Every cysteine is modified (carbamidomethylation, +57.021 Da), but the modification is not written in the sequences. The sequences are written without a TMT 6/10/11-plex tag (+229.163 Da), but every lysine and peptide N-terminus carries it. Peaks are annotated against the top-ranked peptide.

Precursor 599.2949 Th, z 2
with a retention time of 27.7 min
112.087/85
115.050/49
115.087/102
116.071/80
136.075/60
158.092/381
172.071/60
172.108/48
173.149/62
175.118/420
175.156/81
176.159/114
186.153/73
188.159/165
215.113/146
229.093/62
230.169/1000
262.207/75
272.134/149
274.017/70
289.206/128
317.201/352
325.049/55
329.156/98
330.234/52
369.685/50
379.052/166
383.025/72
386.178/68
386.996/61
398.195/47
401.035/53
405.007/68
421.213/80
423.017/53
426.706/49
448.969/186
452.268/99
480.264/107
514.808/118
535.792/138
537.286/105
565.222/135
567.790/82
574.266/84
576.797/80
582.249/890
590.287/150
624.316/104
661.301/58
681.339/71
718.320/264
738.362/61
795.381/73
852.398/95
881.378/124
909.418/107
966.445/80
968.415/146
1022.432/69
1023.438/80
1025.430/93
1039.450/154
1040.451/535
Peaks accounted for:
Imm-R-NH3 112.09
Imm-Y 136.08
y1-NH3+ 158.09
GGG internal 172.07
y1+ 175.12
y2-NH3+ 215.11
GGGG internal 229.09
cleaved tag 230.17
y3-NH3+ 272.13
a1+ 289.21
b1+ 317.20
y4-NH3+ 329.16
y5-NH3+ 386.18
a2+ 452.27
b2+ 480.26
b3+ 537.29
y8+ 574.27
p-H2O++ 590.29
b4+ 624.32
y9+ 661.30
b5+ 681.34
y10+ 718.32
b6+ 738.36
b7+ 795.38
b8+ 852.40
y11+ 881.38
b9+ 909.42
b10+ 966.45
Likeliest peptide: SYGSGGGGGGGR (99%)
Modified residues: only the fixed ones
Calculated monoisotopic mass: 1196.5737 Da
Error: +1.3 ppm
Matched intensity: 51%
Bonds covered: 11 of 11
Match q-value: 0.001
Source protein: Keratin, type II cytoskeletal 1 (KRT1, P04264)
Location: 538-549
Species: Homo sapiens
Precursor neutral mass: 1196.575 Da
Order not fixed by the main ion series: none

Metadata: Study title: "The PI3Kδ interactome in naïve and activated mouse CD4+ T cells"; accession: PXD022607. organism=Mus musculus. The sample: material: CD4+ T cell blasts; extract: streptavidin affinity purification; mixed: p110δ-AviTag vs control pull-down, unstimulated vs TCR-stimulated. Enzyme: trypsin. Peptides were fragmented with HCD and the spectra were recorded on Q Exactive Plus.